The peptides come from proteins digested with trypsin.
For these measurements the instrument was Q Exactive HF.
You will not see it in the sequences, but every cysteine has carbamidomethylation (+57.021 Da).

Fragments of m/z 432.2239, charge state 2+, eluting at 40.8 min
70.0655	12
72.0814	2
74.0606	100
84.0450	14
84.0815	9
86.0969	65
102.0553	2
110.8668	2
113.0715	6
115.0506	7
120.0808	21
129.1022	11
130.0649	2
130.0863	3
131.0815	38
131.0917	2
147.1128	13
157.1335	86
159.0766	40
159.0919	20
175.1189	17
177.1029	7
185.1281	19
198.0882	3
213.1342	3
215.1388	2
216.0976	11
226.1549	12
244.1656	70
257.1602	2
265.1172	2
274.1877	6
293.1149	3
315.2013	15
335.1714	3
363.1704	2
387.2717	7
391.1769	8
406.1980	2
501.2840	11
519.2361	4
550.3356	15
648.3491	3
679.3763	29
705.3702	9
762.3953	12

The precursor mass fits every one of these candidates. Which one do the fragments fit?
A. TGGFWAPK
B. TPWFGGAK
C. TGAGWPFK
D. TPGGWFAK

A
Matched b and y ions: 10 for A, 2 for B, 4 for C and 2 for D.

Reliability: 99%
Assigned peaks:
| m/z | ion |
|---|---|
| 70.07 | P immonium |
| 74.06 | a1 |
| 84.08 | K-NH3 immonium |
| 115.05 | internal GG |
| 120.08 | F immonium |
| 129.10 | y1-H2O |
| 130.09 | y1-NH3 |
| 131.08 | a2 |
| 147.11 | y1 |
| 159.08 | b2 |
| 159.09 | W immonium |
| 198.09 | b3-H2O |
| 216.10 | b3 |
| 226.15 | y2-H2O |
| 244.17 | y2 |
| 315.20 | y3 |
| 335.17 | a4 |
| 363.17 | b4 |
| 391.18 | internal GFW |
| 501.28 | y4 |
| 648.35 | y5 |
| 705.37 | y6 |
| 762.40 | y7 |